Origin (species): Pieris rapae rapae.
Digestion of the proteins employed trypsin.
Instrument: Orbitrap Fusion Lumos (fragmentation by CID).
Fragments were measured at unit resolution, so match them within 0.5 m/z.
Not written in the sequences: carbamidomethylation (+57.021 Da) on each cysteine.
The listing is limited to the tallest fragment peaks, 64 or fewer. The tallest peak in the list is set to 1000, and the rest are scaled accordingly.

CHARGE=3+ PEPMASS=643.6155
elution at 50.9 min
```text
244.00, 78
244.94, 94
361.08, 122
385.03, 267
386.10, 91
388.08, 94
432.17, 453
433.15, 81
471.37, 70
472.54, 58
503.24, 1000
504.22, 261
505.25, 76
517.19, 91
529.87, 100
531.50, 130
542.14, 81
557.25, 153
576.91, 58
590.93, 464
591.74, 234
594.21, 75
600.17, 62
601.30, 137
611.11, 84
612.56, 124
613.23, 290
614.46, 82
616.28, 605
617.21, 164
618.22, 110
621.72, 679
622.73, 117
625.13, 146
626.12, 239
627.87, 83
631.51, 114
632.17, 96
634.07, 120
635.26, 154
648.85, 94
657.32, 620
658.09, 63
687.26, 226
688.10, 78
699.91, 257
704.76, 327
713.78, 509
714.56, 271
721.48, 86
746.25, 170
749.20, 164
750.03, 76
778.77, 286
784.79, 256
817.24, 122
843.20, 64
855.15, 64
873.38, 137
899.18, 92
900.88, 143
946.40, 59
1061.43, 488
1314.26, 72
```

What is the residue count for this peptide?
Peptide length = 19 residues.

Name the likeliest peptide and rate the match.
1. AGDEDETHGGSGEAIAAWR (99%)

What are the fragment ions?
361.08 (y2); 432.17 (y3); 503.24 (y4); 616.28 (y5); 687.26 (y6); 873.38 (y8); 721.48 (y14^2+); 778.77 (y15^2+); 843.20 (y16^2+); 900.88 (y17^2+); 244.00 (b3); 855.15 (b8); 557.25 (b12^2+); 621.72 (b13^2+); 713.78 (b15^2+); 749.20 (b16^2+); 784.79 (b17^2+); 704.76 (b15-H2O^2+); 657.32 (b14^2+ or y13^2+); 433.15 (y3 M+1); 504.22 (y4 M+1); 688.10 (y6 M+1)